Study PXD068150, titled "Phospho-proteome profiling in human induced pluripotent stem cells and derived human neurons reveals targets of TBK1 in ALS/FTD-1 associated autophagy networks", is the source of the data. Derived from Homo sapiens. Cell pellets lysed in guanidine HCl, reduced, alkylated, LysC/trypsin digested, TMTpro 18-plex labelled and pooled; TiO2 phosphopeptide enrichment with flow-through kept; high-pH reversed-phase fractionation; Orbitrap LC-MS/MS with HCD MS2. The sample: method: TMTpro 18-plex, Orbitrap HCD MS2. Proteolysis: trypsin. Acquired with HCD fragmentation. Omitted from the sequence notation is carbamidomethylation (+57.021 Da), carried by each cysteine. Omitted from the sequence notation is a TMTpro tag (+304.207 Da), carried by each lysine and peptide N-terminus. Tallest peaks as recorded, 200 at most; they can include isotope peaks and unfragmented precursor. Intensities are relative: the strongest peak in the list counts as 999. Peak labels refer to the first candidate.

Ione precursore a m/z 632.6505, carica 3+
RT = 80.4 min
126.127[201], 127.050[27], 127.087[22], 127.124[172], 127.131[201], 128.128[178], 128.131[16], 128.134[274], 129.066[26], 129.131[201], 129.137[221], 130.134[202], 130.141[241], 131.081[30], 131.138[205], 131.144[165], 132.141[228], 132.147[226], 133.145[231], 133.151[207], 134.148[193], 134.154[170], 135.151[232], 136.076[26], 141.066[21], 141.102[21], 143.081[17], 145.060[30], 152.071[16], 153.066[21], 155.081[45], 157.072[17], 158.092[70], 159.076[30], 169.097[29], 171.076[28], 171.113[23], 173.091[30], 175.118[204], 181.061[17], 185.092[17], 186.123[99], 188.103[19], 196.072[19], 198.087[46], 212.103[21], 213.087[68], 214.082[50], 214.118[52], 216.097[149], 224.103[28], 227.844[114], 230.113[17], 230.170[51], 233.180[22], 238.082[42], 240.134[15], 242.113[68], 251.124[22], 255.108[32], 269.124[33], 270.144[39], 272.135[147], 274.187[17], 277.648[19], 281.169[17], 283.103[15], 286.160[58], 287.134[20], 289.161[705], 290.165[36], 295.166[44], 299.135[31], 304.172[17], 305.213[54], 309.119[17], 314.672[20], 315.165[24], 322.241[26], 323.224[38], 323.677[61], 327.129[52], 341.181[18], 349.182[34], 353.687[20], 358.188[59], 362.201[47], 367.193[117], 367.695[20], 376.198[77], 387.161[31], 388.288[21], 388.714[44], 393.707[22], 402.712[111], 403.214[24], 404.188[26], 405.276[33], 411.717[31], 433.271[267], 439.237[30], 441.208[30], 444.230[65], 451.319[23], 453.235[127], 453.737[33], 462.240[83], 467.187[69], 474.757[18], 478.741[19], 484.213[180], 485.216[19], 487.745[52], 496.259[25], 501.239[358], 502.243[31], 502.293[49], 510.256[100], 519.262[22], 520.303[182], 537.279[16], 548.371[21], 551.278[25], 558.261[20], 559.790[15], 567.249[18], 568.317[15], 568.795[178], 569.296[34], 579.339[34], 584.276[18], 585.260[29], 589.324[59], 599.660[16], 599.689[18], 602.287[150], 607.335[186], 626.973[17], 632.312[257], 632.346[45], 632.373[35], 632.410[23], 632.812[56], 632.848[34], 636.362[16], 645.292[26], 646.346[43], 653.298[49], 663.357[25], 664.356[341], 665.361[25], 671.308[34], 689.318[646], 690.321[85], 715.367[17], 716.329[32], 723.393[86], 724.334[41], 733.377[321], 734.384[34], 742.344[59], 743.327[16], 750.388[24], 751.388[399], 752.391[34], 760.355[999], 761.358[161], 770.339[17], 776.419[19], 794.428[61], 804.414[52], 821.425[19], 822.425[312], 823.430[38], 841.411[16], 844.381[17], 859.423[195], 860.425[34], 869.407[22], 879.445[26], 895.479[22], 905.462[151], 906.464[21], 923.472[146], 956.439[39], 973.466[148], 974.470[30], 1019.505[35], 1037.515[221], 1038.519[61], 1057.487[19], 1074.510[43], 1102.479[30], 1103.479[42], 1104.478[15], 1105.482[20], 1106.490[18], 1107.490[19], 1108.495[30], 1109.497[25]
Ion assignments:
126.127  reporter
127.050  int SG-H2O
127.124  reporter
127.131  reporter
128.128  reporter
128.131  reporter
128.134  reporter
129.131  reporter
129.137  reporter
130.134  reporter
130.141  reporter
131.081  int SA-CO
131.138  reporter
131.144  reporter
132.141  reporter
132.147  reporter
133.145  reporter
133.151  reporter
134.148  reporter
134.154  reporter
135.151  reporter
141.066  int SA-H2O
145.060  int SG
155.081  int AT-H2O
158.092  y1-NH3
159.076  int SA
171.113  int VA
173.091  int AT
175.118  y1
185.092  int PD-CO
186.123  int NV-CO
188.103  int TN-CO
198.087  int TN-H2O
213.087  int PD
214.118  int NV
216.097  int TN
251.124  y4++
269.124  int ATN-H2O
272.135  y2-NH3
287.134  int ATN
289.161  y2
290.165  y2 iso1
305.213  whole tag
315.165  int TNV
327.129  int PDN
387.161  y3-NH3
404.188  y3
405.276  a1
433.271  b1
484.213  y4-NH3
485.216  y4-NH3 iso1
501.239  y4
502.243  y4 iso1
502.293  b2-H2O
520.303  b2
579.339  a3
584.276  y5-H2O
585.260  y5-NH3
589.324  b3-H2O
602.287  y5
607.335  b3
626.973  precursor-NH3+++
636.362  a4
646.346  b4-H2O
664.356  b4
665.361  b4 iso1
671.308  y6-H2O
689.318  y6
690.321  y6 iso1
723.393  a5
733.377  b5-H2O
734.384  b5-H2O iso1
742.344  y7-H2O
743.327  y7-NH3
751.388  b5
752.391  b5 iso1
760.355  y7
761.358  y7 iso1
794.428  a6
804.414  b6-H2O
822.425  b6
823.430  b6 iso1
841.411  y8-H2O
859.423  y8
860.425  y8 iso1
895.479  a7
905.462  b7-H2O
906.464  b7-H2O iso1
923.472  b7
956.439  y9-NH3
973.466  y9
974.470  y9 iso1
1019.505  b8-H2O
1037.515  b8
1038.519  b8 iso1
1057.487  y10-NH3
1074.510  y10
Plausible peptides:
  QSSGSATNVASTPDNR | 99%
Bonds covered: 15 of 15
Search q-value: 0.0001
Source protein: CLIP-associating protein 1 (CLASP1, Q7Z460)
Protein's organism: Homo sapiens
Precursor neutral mass: 1894.930 Da